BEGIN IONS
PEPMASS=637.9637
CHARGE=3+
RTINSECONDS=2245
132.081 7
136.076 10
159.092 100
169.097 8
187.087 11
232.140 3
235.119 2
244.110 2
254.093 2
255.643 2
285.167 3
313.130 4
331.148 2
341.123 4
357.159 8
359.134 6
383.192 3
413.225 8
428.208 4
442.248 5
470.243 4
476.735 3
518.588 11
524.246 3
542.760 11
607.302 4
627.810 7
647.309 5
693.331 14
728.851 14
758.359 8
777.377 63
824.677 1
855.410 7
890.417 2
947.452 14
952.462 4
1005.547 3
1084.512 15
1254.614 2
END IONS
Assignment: DGWPAMGIHGDKSQQER 99%
Modified residues: none
Molecular formula: C80H122N26O27S
Mass error: -0.0 ppm
Intensity explained: 74%
Bond coverage: 7 of 16
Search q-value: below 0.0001
Protein match: Probable ATP-dependent RNA helicase DDX5 (Ddx5, Q61656)
Residues: 364-380
Observed mass: 1910.869 Da
Fragment matches: y5 (647.309), y8 +GDK (947.452), y9 +H (1084.512), y9 2+ (542.760), y11 +GI (1254.614), y11 2+ (627.810), y12 2+ +M (693.331), y13 2+ +A (728.851), y14 2+ +P (777.377), y14 3+ (518.588), b3 +DGW (359.134), b3-H2O (341.123), internal PA (169.097), internal PAMG (357.159), internal PAMGI (470.243), internal PAMGIH (607.302), immonium W (159.092)

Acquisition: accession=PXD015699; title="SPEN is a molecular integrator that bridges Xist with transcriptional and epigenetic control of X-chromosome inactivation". The sample originates from Mus musculus. Cleavage enzyme: trypsin. Instrument: Q Exactive HF-X, HCD.